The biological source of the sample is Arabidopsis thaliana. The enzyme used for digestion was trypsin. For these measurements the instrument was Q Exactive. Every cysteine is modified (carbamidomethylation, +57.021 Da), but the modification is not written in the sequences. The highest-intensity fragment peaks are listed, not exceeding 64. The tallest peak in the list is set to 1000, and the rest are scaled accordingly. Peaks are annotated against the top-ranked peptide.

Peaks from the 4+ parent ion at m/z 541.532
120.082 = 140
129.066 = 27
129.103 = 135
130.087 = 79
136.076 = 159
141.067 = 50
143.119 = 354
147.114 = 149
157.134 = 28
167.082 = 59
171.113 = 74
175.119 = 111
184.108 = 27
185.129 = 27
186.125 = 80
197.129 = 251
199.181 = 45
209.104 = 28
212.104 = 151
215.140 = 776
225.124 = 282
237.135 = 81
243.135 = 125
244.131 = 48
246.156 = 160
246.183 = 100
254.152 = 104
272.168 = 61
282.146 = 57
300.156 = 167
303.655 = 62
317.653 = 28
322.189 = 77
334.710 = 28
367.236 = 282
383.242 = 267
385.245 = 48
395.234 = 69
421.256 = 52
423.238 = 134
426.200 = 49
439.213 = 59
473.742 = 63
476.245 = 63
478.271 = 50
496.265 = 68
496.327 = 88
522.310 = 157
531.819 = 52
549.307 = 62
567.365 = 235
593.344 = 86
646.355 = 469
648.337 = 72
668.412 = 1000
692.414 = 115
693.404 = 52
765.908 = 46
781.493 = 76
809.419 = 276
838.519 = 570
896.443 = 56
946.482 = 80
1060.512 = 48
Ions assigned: 175.119 y1 +R; 246.156 y2 +A; 476.245 y4 +TE; 646.355 y6 +GL; 809.419 y7 +Y; 946.482 y8 +H; 473.742 y8^2+; 1060.512 y9 +N; 212.104 b2 +PN; 426.200 b4 +VD; 317.653 b6^2+ +AH; 439.213 b9^2+ +SGV; 184.108 a2; 136.076 imm. Y
Suggested sequence: PNVDAHSGVLLNHYGLTEAR (confidence 99%)
Modifications: none
Theoretical neutral mass: 2162.0869 Da
Share of listed intensity explained: 20%
Bond coverage: 11 of 19
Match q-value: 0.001
Neutral mass: 2162.099 Da
Peptide ends: one end was not made by the enzyme
Residues the ladder does not order: P1-N2, V3-D4, A5-H6, S7-V9, G15-L16, T17-E18